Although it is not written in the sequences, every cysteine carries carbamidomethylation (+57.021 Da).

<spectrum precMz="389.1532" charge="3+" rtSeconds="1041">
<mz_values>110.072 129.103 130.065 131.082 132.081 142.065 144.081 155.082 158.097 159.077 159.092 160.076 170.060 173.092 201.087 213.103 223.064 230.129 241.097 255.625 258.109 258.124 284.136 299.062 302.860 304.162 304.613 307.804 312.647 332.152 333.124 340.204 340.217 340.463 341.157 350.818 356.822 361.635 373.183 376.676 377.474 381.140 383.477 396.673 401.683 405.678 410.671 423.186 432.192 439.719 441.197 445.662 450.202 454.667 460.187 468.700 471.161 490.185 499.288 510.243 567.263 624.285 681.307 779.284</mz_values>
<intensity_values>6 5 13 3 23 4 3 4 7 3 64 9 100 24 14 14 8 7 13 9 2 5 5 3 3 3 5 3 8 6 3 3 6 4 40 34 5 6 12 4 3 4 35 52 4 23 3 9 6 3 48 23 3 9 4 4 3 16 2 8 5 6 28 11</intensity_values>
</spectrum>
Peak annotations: imm(H) at 110.072 | imm(W) at 159.092 | internal AE-CO at 173.092 | internal AE at 201.087 | a2 at 230.129 | y4-H3PO4++ at 255.625 | internal AEG at 258.109 | b2 at 258.124 | y5-H3PO4++ at 284.136 | y2 at 304.162 | y4++ at 304.613 | y6-H3PO4++ at 312.647 | y5++ at 333.124 | y7-H3PO4++ at 341.157 | y6++ at 361.635 | y3-H3PO4 at 373.183 | y7-H2O++ at 381.140 | precursor-NH3+++ at 383.477 | y8-H3PO4++ at 405.678 | y9-H3PO4++ at 441.197 | y8-H2O++ at 445.662 | y8++ at 454.667 | y3 at 471.161 | y9++ at 490.185 | y4-H3PO4 at 510.243 | y5-H3PO4 at 567.263 | y6-H3PO4 at 624.285 | y7-H3PO4 at 681.307 | y7 at 779.284
Match: WAEGGGHS(+79.97)RE
ID confidence: 0.99
Mods: phosphorylation on S8; Molecular formula: C45H65N16O19P; Theoretical neutral mass: 1164.4350 Da; Precursor mass error: +2.4 ppm; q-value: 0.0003; Species: Homo sapiens; Observed mass: 1164.438 Da; Specificity: one end was not made by the enzyme

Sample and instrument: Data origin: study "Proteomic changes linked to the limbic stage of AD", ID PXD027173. This sample is of Homo sapiens origin. Enzyme used for proteolysis: trypsin. Instrument used: Q Exactive HF. Fragmentation used: HCD.